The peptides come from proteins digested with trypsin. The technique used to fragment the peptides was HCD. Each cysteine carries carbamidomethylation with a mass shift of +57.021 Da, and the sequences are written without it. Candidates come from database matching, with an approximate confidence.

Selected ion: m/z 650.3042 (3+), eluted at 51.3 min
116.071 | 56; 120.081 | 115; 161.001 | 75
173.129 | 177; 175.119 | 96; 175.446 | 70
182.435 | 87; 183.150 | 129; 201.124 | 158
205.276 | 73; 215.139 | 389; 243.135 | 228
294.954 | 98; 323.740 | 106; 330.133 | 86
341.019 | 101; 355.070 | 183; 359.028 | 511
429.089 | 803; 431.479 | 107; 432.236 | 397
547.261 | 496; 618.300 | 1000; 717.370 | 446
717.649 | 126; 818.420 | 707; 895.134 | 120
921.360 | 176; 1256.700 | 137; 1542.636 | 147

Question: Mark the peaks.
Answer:
- 618.30: y5
- 818.42: y7
- 547.26: y4
- 717.37: y6
- 432.24: y3
- 215.14: a2
- 243.14: b2
- 173.13: int TV-CO
- 201.12: int TV
- 120.08: imm. F
- 175.12: y1

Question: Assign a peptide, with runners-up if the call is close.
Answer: IEFDEDDGPITVADAWR
Confidence in the match: 99%
Not ruled out: none

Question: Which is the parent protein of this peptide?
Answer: E3 ubiquitin-protein ligase RNF19B (RNF19B, Q6ZMZ0), residues 458 to 474.

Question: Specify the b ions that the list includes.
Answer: b2.

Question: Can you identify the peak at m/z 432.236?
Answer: It is y3 at m/z 432.236: the last 3 residues (AWR), charge 1+.

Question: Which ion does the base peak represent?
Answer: The ion y5 accounts for m/z 618.300: the last 5 residues (ADAWR), charge 1+.